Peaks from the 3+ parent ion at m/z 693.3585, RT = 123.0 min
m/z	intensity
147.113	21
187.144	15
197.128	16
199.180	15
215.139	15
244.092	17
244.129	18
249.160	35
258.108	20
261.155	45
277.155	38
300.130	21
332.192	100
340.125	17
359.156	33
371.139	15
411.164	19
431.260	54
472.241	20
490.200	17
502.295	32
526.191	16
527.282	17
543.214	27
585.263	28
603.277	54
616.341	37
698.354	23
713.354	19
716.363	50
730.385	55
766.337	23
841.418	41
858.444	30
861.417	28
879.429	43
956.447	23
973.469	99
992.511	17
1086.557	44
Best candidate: LTEQMIYLLDQNNAVANK
Certainty: confident
Elemental formula: C90H148N24O30S
Monoisotopic mass: 2077.0514 Da
Error: +1.1 ppm
Bonds covered: 15 of 17
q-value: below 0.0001
Protein: Chemotaxis protein (B9G79_09725, A0A1Z3N8P6)
Residues: 132-149
Species: Bdellovibrio bacteriovorus
Stretches of unproven order: L1-T2, E3-Q4
Peak identities:
- 147.11: y1
- 187.14: a2
- 197.13: b2-H2O
- 215.14: b2
- 244.09: DQ internal
- 244.13: y2-NH3
- 249.16: IY-CO internal
- 258.11: EQ internal
- 261.16: y2
- 277.16: IY internal
- 300.13: NNA internal
- 332.19: y3
- 359.16: TEQ internal
- 431.26: y4
- 472.24: b4
- 502.30: y5
- 603.28: b5
- 616.34: y6
- 698.35: b6-H2O
- 713.35: y7-NH3
- 716.36: b6
- 730.39: y7
- 841.42: y8-NH3
- 858.44: y8
- 861.42: b7-H2O
- 879.43: b7
- 956.45: y9-NH3
- 973.47: y9
- 992.51: b8
- 1086.56: y10

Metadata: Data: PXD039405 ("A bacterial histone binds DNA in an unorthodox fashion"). Conditions of this sample: organism: Bdellovibrio bacteriovorus; material: cells; extract: whole cell extract; method: Q Exactive, HCD, 120 min gradient. Digestion enzyme: trypsin. Ion dissociation was performed by HCD.